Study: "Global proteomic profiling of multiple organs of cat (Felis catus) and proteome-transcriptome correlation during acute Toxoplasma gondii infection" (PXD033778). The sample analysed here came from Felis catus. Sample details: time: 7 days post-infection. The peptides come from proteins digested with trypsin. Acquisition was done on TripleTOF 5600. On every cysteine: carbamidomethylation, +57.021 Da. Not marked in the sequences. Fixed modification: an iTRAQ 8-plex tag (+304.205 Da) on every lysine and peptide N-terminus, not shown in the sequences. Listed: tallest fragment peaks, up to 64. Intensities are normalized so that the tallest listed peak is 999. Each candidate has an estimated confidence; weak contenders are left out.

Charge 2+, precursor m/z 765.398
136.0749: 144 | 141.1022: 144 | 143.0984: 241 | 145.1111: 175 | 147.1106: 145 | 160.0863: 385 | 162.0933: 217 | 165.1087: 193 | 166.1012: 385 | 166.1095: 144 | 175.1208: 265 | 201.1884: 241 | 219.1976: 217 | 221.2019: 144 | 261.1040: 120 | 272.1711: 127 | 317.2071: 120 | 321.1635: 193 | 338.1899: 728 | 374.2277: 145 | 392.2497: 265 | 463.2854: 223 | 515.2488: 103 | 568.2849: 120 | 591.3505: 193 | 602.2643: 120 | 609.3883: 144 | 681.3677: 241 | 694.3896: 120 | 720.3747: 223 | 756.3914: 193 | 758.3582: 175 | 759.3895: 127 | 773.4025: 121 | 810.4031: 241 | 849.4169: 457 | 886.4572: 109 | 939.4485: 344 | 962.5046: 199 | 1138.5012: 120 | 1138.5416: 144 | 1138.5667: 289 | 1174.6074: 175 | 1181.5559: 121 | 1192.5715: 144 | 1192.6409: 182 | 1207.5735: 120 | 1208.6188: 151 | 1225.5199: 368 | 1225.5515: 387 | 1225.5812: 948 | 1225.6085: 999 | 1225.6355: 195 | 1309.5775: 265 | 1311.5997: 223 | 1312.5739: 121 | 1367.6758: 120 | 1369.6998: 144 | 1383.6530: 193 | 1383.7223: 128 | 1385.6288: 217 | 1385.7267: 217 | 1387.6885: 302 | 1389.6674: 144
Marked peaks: {"175.1208": "y1", "338.1899": "y2", "568.2849": "y4", "681.3677": "y5", "810.4031": "y6", "939.4485": "y7", "1138.5416": "y9", "392.2497": "b1", "463.2854": "b2", "591.3505": "b3", "720.3747": "b4", "849.4169": "b5", "962.5046": "b6", "321.1635": "y2-NH3", "1174.6074": "b8-H2O", "756.3914": "parent-H2O++", "136.0749": "Y immonium"}
Match: SAQEEITEYR
Certainty: 90%
Also possible: none
Mods: only the fixed ones; Elemental formula: C58[13C]7H104N17[15N]O24; Calculated mass: 1528.7676 Da; Bond coverage: 8 of 9; From protein: IF rod domain-containing protein (NEFH, A0ABI7ZCU4); Residues: 310-319; Protein's organism: Felis catus; Residues the ladder does not order: T7-E8